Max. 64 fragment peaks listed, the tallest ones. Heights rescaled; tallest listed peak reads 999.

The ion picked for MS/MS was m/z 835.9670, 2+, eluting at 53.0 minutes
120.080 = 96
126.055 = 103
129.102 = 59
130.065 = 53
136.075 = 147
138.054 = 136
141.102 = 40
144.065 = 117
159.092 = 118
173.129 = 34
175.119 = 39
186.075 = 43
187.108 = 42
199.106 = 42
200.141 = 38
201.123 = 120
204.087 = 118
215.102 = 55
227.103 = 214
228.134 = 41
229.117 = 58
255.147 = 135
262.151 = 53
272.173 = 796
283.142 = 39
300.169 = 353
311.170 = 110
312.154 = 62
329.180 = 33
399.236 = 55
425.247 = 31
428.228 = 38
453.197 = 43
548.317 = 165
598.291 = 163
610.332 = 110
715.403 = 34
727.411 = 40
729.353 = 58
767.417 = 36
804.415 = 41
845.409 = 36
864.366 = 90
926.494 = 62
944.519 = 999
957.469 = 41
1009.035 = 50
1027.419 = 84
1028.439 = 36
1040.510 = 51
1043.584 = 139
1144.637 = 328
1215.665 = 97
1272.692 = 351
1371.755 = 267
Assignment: WLVGATVPIADIYPR (prob. 0.99)
Modifications: none
Molecular formula: C80H123N19O20
Theoretical neutral mass: 1669.9192 Da
Precursor error: +0.2 ppm
Share of listed intensity explained: 67%
Cleavages seen: 9 of 14
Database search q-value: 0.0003
Order not shown by the fragments: W1-L2, P8-D11, I12-Y13
Matched peaks: 175.119 is y1; 272.173 is y2; 548.317 is y4; 944.519 is y8; 1043.584 is y9; 1144.637 is y10; 1215.665 is y11; 1272.692 is y12; 1371.755 is y13; 300.169 is b2; 399.236 is b3; 727.411 is b7; 255.147 is y2-NH3; 926.494 is y8-H2O; 610.332 is b6-H2O; 173.129 is int TV-CO; 201.123 is int TV; 228.134 is int VGA; 229.117 is int DI; 329.180 is int VGAT; 136.075 is immonium Y; 159.092 is immonium W

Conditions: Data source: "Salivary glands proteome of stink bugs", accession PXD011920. Cleavage enzyme: trypsin. Instrument: Q Exactive Plus.